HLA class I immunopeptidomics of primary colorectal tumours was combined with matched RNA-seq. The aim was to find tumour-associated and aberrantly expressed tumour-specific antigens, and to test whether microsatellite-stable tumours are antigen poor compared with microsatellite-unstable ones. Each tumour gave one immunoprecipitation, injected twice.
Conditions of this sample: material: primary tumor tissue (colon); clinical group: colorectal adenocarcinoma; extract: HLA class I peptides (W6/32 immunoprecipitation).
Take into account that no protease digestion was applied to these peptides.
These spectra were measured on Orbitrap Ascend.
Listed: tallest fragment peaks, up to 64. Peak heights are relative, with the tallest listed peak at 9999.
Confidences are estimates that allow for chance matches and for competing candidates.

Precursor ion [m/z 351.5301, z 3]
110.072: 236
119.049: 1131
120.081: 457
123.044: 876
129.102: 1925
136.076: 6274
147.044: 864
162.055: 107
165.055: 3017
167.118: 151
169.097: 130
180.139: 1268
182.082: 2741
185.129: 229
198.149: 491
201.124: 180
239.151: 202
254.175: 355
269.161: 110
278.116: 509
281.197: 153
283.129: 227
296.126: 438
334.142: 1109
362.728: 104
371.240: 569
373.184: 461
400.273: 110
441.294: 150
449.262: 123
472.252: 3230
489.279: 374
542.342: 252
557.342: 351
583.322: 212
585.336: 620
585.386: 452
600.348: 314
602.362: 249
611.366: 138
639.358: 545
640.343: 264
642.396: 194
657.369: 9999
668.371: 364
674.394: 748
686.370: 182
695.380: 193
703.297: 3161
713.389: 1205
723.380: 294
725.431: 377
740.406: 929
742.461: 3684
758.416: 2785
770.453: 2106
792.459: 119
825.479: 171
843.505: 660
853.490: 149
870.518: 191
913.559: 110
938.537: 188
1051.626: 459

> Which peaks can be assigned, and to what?
182.082: y1
283.129: y2
441.294: b4
542.342: b5
657.369: b6
770.453: b7
489.279: y8-H2O++
169.097: b2-NH3
639.358: b6-H2O
640.343: b6-NH3
853.490: b8-H2O
742.461: a7
373.184: internal RTD
472.252: internal VRTD
136.076: immonium Y

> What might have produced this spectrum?
1. GKVRTDITY (secure)

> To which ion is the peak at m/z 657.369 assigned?
What appears at m/z 657.369 is b6, namely the first 6 residues (GKVRTD), charge 1+.

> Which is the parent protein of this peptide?
Small ribosomal subunit protein eS4, X isoform (RPS4X, P62701), residues 74 to 82.

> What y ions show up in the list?
y1 and y2.

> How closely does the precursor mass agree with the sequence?
Calc. m/z 351.5293, error +2.1 ppm.